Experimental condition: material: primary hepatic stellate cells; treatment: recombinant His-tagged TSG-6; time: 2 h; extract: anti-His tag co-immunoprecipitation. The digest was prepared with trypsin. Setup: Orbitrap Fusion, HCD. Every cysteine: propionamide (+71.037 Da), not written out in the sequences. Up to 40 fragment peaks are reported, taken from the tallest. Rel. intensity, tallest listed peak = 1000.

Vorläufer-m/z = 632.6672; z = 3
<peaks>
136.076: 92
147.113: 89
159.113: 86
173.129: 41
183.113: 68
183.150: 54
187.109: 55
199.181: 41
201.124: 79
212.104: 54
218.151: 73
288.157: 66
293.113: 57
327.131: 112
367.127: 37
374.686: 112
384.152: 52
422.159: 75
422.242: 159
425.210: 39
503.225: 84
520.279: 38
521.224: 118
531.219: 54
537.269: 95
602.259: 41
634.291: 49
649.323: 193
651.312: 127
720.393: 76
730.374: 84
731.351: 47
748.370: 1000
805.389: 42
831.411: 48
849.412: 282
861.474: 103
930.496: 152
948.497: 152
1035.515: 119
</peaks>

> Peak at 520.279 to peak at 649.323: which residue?
The gap amounts to 129.044; the matching residue is glutamate (E) at residue mass 129.043.

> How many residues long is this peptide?
Residue count: 17.

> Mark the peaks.
136.08 imm. Y; 147.11 y1; 159.11 int. SV-CO; 183.11 y3++; 187.11 int. SV; 201.12 y2-NH3; 212.10 int. PN; 218.15 y2; 288.16 int. SVT; 293.11 int. YE; 327.13 int. PND; 374.69 y7++; 384.15 int. PNDG; 422.16 int. YEE; 422.24 y4; 425.21 y8++; 520.28 b4; 521.22 int. VYEE; 531.22 int. PNDGF; 537.27 y5; 602.26 int. PNDGFA; 634.29 y6-NH3; 649.32 b5; 651.31 y6; 730.37 b6-H2O; 748.37 y7; 831.41 y8-H2O; 849.41 y8; 861.47 b7; 930.50 b8-H2O; 948.50 p++; 1035.52 y10

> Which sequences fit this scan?
1) KVYEEVLSVTPNDGFAK | 99%

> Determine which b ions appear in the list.
b4, b5 and b7.